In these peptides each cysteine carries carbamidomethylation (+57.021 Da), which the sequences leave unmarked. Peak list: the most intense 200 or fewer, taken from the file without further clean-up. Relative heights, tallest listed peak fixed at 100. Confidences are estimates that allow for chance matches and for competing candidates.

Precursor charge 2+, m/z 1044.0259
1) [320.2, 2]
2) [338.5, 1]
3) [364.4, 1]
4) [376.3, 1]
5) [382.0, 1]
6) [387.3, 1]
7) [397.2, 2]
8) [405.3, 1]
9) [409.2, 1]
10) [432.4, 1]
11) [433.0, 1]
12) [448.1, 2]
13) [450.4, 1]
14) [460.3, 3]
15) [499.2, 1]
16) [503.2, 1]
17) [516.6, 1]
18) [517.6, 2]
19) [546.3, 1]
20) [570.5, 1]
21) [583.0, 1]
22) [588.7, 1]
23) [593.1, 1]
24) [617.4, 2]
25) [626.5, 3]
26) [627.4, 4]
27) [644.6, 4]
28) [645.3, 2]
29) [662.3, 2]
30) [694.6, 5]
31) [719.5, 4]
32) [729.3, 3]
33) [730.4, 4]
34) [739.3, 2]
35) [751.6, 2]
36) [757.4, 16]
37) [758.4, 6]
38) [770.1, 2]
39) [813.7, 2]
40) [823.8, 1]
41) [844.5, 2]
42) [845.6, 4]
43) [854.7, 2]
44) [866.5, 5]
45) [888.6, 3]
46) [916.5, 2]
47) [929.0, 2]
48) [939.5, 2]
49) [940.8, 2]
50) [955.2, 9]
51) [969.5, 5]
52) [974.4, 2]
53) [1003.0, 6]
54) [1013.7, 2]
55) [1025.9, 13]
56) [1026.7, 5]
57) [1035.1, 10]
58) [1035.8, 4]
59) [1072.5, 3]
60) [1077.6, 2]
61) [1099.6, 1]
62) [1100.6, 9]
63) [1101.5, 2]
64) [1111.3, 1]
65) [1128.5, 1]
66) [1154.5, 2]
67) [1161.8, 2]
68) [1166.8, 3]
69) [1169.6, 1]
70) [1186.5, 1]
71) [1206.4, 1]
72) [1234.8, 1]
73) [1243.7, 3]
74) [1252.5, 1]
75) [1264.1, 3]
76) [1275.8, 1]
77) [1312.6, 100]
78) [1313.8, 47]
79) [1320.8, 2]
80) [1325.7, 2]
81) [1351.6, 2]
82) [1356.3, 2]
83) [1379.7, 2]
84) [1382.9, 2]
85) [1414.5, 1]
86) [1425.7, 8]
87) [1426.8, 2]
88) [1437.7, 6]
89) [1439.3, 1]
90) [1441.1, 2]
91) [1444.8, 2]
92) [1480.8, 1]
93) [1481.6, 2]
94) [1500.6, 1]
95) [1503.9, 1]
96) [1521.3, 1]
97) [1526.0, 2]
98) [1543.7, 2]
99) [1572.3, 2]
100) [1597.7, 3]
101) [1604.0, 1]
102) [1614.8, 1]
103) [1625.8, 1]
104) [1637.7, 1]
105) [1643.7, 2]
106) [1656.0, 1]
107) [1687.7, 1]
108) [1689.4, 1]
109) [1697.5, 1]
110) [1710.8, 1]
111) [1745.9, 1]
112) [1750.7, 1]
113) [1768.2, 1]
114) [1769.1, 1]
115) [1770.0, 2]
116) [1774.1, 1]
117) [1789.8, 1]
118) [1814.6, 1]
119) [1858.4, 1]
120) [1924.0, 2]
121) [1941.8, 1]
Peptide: QTLTW[Dioxidation]IPDSFFSSLLSGR
Reliability: 90%
Modifications: dioxidation on W5; Elemental formula: C95H143N23O30; Theoretical neutral mass: 2086.0371 Da; Error: +0.1 ppm; Matched intensity: 52%; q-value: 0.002; From protein: SH3KBP1-binding protein 1 (SHKBP1, Q8TBC3); Organism: Homo sapiens
Fragment ions: 719.5 y7 | 757.4 b6-H2O | 844.5 a7 | 866.5 y8 | 969.5 b8-H2O | 1013.7 y9 | 1035.1 precursor-H2O²⁺ | 1100.6 y10 | 1101.5 y10 iso1 | 1312.6 y12 | 1313.8 y12 iso1 | 1351.6 b11-NH3 | 1425.7 y13 | 1426.8 y13 iso1 | 1437.7 b12-H2O | 1643.7 y14

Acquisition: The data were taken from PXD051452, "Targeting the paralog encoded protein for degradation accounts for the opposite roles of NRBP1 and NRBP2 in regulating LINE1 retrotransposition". The biological material was derived from Homo sapiens. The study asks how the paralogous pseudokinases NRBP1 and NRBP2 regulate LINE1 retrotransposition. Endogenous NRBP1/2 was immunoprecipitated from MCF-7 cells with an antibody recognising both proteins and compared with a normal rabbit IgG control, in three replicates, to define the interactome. Conditions of this sample: strain: MCF-7; material: cells; extract: immunoprecipitate, in-gel trypsin digest. Protease: trypsin. Expect fragment mass errors of up to 0.5 m/z.